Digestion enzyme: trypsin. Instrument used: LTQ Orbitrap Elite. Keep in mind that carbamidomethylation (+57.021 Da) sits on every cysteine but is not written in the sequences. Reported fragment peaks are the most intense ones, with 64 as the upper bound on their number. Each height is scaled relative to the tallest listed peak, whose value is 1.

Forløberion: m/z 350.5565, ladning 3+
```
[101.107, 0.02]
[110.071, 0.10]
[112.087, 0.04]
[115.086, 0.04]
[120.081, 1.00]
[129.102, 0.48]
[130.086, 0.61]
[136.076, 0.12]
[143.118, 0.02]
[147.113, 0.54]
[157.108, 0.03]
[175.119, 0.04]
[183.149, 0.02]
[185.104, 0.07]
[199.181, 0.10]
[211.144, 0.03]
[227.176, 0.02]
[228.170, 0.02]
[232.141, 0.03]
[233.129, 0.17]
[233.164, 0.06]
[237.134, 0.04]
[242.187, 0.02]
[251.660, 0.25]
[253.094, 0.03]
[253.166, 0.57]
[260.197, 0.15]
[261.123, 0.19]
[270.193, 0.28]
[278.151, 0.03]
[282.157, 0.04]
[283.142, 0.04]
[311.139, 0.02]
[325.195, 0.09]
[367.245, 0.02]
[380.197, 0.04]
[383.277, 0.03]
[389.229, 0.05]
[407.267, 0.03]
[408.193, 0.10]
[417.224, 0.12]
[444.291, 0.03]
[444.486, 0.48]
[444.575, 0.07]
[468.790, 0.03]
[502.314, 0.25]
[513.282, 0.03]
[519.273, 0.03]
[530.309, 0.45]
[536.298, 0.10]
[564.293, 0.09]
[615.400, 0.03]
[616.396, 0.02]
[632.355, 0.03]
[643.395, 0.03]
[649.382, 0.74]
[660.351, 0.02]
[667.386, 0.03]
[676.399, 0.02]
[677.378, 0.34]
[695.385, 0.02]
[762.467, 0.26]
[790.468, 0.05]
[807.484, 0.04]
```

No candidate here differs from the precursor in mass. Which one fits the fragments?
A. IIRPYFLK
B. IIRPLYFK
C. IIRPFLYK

IIRPYFLK, listed as A. Series b and y, matched ions: 9 for A, 5 for B and 5 for C.

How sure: 0.99
Marked peaks: 101.107: K immonium, 112.087: R-NH3 immonium, 120.081: F immonium, 129.102: y1-H2O, 130.086: y1-NH3, 136.076: Y immonium, 147.113: y1, 199.181: a2, 227.176: b2, 242.187: y2-H2O, 260.197: y2, 367.245: internal IRP, 383.277: b3, 407.267: y3, 408.193: internal PYF, 417.224: internal RPY, 468.790: y7^2+, 530.309: internal IRPY, 564.293: internal RPYF, 615.400: a5, 643.395: b5, 667.386: y5, 762.467: a6, 790.468: b6